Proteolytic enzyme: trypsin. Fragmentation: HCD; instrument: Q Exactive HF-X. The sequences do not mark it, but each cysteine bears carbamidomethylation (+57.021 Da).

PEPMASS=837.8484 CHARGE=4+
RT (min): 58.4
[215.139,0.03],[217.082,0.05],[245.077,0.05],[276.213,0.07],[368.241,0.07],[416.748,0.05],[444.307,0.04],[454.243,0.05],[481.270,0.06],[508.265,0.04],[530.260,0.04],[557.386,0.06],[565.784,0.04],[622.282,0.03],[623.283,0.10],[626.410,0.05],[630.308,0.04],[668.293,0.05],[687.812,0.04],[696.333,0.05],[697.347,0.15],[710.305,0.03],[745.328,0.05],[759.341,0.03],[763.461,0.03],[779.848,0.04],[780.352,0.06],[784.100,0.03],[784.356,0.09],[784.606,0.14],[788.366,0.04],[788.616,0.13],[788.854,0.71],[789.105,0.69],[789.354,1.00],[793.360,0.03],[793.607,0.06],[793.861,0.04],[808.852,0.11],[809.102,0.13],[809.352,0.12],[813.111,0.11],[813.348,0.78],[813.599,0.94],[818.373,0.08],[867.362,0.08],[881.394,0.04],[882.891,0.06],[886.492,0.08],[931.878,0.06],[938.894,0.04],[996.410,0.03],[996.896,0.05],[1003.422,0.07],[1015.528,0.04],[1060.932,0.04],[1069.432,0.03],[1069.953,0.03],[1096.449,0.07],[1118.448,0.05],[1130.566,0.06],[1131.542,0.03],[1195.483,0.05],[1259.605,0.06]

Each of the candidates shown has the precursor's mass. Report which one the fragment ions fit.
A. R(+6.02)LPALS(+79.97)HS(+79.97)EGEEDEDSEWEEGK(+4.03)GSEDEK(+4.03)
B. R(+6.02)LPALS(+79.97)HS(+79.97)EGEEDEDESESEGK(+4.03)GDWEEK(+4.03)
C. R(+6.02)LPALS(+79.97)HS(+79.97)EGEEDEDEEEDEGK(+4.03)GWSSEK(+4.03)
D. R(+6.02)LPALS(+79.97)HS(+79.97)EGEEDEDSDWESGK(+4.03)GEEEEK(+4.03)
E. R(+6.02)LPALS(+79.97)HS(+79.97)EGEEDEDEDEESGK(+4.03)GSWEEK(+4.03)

C, namely R(+6.02)LPALS(+79.97)HS(+79.97)EGEEDEDEEEDEGK(+4.03)GWSSEK(+4.03). How many b and y ions does each candidate match? 9 for A, 8 for B, 17 for C, 8 for D and 10 for E.

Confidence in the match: 99%
Interpreted peaks: 276.213 -> b2, 444.307 -> b4, 454.243 -> y4, 508.265 -> y9++, 530.260 -> b9-H3PO4++, 557.386 -> b5, 565.784 -> y10++, 623.283 -> b11-H3PO4++, 626.410 -> b6-H3PO4, 630.308 -> y11++, 687.812 -> b12-H3PO4++, 697.347 -> y6, 745.328 -> b13-H3PO4++, 759.341 -> y13++, 763.461 -> b7-H3PO4, 813.348 -> precursor-H3PO4++++, 813.599 -> precursor-H3PO4++++ M+1, 867.362 -> b15-H3PO4++, 881.394 -> y15++, 886.492 -> y8, 931.878 -> b16-H3PO4++, 938.894 -> y16++, 996.410 -> b17-H3PO4++, 1003.422 -> y17++, 1015.528 -> y9, 1060.932 -> b18-H3PO4++, 1096.449 -> y19++, 1118.448 -> b19-H3PO4++, 1130.566 -> y10, 1195.483 -> y21-H3PO4++, 1259.605 -> y11